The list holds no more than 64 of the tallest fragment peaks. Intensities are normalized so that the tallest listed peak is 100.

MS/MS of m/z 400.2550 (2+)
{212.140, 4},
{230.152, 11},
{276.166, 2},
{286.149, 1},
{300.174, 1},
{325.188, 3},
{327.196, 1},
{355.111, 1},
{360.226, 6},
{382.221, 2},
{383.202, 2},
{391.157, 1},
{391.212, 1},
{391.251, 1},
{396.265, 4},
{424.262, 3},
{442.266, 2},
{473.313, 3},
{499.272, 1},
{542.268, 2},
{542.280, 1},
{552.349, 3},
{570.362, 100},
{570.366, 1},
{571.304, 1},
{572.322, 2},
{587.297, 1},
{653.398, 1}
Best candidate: TKPLGGVK
Estimated confidence: 0.98
Modifications: none
Chemical formula: C36H66N10O10
Theoretical neutral mass: 798.4963 Da
Error: -1.1 ppm
Matched intensity: 81%
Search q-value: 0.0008
Measured neutral mass: 798.495 Da
Order not shown by the fragments: T1-K2, G5-V7
Matched peaks: 360.226 -> y4, 473.313 -> y5, 570.362 -> y6, 230.152 -> b2, 327.196 -> b3, 653.398 -> b7, 212.140 -> b2-H2O, 391.251 -> prec-H2O²⁺, 325.188 -> int(PLGG), 396.265 -> int(KPLG)

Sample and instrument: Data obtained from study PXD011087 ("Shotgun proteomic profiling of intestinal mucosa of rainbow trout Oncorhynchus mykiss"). Species sampled: Oncorhynchus mykiss. Rainbow trout were bath-exposed to Yersinia ruckeri biotype 1 (CSF007-82) or biotype 2 (A7959-11), or mock-exposed to sterile broth, and the posterior intestinal mucosa was sampled to profile proteome changes. Pools of three fish form three biological replicates per group; these runs are the information-dependent acquisition runs at 3 days post exposure. Sample conditions: material: posterior intestinal mucosa; treatment: mock exposure (sterile tryptic soya broth); time: 3 days post exposure; extract: FASP tryptic digest. Protease: trypsin. Run on TripleTOF 5600.